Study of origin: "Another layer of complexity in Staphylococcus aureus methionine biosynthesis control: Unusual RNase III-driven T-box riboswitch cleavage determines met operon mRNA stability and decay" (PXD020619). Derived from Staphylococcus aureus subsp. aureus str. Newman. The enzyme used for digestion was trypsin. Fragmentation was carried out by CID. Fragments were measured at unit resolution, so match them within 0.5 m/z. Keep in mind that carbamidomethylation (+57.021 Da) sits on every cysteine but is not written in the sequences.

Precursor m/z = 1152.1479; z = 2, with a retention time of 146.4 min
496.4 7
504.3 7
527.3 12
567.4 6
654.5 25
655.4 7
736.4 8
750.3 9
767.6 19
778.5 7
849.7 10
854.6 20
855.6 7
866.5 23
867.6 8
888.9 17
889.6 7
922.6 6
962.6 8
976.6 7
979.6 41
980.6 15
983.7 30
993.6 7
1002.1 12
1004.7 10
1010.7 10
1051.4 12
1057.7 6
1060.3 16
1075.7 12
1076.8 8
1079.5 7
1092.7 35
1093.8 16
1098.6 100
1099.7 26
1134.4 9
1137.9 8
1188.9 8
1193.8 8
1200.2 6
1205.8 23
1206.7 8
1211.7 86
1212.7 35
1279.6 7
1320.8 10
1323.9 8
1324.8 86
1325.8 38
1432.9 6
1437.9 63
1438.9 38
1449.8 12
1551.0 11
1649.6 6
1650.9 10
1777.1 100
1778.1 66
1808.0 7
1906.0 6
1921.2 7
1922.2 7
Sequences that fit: {"AIVNEPEILLLDESLSALDLK(+8.01)": "99%"}
Formula: C97[13C]6H175N21[15N]2O35; Explained intensity: 86%; Cleavages seen: 16 of 20; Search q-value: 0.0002; Protein: Spermidine/putrescine import ATP-binding protein PotA (potA, Q99V03); Position in protein: 148-168; Taxon: Staphylococcus aureus
Annotated peaks:
1098.6: y10
1777.1: y16
1324.8: y12
1211.7: y11
1778.1: y16+i
1437.9: y13
979.6: b9
1325.8: y12+i
1438.9: y13+i
1092.7: b10
1212.7: y11+i
983.7: y9
1099.7: y10+i
654.5: y6
866.5: b8
1205.8: b11
854.6: y8
767.6: y7
1060.3: y19^2
1093.8: b10+i
980.6: b9+i
1449.8: b13
1051.4: y19-H2O^2
1075.7: b10-NH3
527.3: b5
1551.0: y14
1010.7: y18^2
1320.8: b12
867.6: b8+i
736.4: b7-NH3
1076.8: b10-NH3+i
1188.9: b11-NH3
962.6: b9-NH3
1206.7: b11+i
655.4: y6+i
1808.0: b17
1922.2: b18+i
855.6: y8+i
1921.2: b18
496.4: y4
567.4: y5
1432.9: b13-NH3
1906.0: y17